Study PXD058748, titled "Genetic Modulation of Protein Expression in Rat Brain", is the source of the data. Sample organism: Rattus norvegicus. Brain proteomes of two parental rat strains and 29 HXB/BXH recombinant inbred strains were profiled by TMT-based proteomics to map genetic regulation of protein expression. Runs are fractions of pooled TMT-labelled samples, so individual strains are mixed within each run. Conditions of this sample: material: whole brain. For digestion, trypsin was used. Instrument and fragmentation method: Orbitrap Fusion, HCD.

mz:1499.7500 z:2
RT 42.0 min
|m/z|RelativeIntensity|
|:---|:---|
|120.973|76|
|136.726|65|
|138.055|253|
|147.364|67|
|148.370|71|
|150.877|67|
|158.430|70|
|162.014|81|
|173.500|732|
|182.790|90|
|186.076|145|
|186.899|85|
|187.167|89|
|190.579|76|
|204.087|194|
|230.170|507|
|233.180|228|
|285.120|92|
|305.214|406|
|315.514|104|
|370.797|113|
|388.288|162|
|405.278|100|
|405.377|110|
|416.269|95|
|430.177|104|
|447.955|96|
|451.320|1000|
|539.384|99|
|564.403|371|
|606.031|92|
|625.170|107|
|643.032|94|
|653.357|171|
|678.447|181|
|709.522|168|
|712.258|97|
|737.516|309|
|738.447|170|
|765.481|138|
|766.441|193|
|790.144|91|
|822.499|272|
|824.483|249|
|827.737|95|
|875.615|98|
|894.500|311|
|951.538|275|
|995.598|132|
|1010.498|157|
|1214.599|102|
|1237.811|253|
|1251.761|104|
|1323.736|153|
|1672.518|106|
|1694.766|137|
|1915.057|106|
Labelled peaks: {"451.320": "y(1)", "564.403": "y(2)", "678.447": "y(3)", "765.481": "y(4)", "822.499": "y(5)", "951.538": "y(6)", "737.516": "b(1)", "995.598": "b(3)", "709.522": "a(1)", "305.214": "whole tag"}
Sequence: (tmtpro)-K(tmtpro)EEEEEEEEYDEGSNLK(tmtpro) [99%]
Formula: C109[13C]21H203N23[15N]6O50; Theoretical neutral mass: 2997.4760 Da; Precursor error: +3.1 ppm; Explained intensity: 32%; Cleavages seen: 8 of 16; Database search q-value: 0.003; From protein: Malectin (Mlec, Q5FVQ4); Residues: 229-245; Observed mass: 2997.485 Da